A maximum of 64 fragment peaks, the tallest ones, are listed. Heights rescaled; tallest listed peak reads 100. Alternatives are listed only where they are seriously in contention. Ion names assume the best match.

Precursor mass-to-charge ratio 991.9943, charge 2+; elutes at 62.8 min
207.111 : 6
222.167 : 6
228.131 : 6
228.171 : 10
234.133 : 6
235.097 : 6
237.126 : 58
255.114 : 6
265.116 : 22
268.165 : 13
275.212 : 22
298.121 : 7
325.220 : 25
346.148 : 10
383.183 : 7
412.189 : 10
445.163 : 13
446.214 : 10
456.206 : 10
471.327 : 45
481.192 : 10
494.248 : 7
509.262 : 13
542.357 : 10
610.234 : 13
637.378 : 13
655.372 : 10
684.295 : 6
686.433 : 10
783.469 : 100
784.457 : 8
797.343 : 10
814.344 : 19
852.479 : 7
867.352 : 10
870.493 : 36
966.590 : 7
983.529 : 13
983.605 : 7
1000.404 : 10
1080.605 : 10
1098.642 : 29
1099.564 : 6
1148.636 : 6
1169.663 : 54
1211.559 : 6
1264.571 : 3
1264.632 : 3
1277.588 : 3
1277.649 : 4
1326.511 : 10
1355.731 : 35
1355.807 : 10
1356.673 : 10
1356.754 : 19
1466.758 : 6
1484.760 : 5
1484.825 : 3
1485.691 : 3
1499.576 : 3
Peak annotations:
y2 +KK 275.212
y4 +PV 471.327
y5 +A 542.357
y7 +GS 686.433
y8 +P 783.469
y9 +S 870.493
y10 +L 983.605
y12 +AD 1169.663
y13 +W 1355.731
y14 +E 1484.760
b2 +TY 265.116
b3 +F 412.189
b6 +SEW 814.344
b8 +AD 1000.404
y9-H2O 852.479
y11-H2O 1080.605
y14-H2O 1466.758
b7-H2O 867.352
a2 237.126
VK internal 228.171
APV internal 268.165
PVK internal 325.220
Best candidate: TYFSEWADLSPGSAPVKK (confident, 99%)
Formula: C92H135N21O28
Monoisotopic mass: 1981.9785 Da
Error: -2.3 ppm
Matched intensity: 62%
Cleavages seen: 12 of 17

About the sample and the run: Species: Oncorhynchus mykiss. Recorded for this sample: material: posterior intestinal mucosa; treatment: Yersinia ruckeri biotype 2 (A7959-11) bath exposure; time: 3 days post exposure; extract: FASP tryptic digest. The enzyme used for digestion was trypsin. Measured on TripleTOF 5600.